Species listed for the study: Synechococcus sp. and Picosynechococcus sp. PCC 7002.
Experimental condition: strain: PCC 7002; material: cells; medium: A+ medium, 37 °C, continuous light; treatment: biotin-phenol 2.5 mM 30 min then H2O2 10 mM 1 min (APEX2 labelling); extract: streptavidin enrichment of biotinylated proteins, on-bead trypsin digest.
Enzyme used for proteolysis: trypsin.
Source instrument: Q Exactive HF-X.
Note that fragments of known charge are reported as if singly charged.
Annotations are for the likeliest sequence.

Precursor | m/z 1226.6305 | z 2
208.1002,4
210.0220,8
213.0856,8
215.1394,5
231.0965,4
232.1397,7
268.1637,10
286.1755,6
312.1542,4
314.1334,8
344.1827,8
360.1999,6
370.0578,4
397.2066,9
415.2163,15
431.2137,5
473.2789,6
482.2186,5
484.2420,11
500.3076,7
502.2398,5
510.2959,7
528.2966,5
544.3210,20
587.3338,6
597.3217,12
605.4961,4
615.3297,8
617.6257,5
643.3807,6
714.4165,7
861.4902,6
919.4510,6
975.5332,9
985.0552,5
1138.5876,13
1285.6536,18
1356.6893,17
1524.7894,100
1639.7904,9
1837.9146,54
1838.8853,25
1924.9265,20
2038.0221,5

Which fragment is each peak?
213.0856 is internal-DP; 215.1394 is internal-LT; 231.0965 is internal-TE; 232.1397 is y2; 268.1637 is b3-H2O; 286.1755 is b3; 314.1334 is internal-PTD; 360.1999 is y3; 397.2066 is b4-H2O; 415.2163 is b4; 473.2789 is y4; 482.2186 is internal-PTDPA; 500.3076 is a5; 510.2959 is b5-H2O; 528.2966 is b5; 544.3210 is y5; 587.3338 is a6; 597.3217 is b6-H2O; 615.3297 is b6; 643.3807 is y6; 714.4165 is y7; 861.4902 is y8; 919.4510 is y17 2+; 975.5332 is y9; 1138.5876 is y10; 1285.6536 is y11; 1356.6893 is y12; 1524.7894 is y14; 1639.7904 is y15; 1837.9146 is y17; 1924.9265 is y18; 2038.0221 is y19

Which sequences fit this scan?
#1 ALTELSPTDPAAFYNFAVALQGR [99%]

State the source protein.
TPR repeat-containing protein SYNPCC7002_A0425 (SYNPCC7002_A0425, P19737, Picosynechococcus sp.), residues 326 to 348.

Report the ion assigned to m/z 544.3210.
You are looking at y5 at m/z 544.3210, which corresponds to the last 5 residues (ALQGR), charge 1+.

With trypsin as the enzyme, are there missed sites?
None present.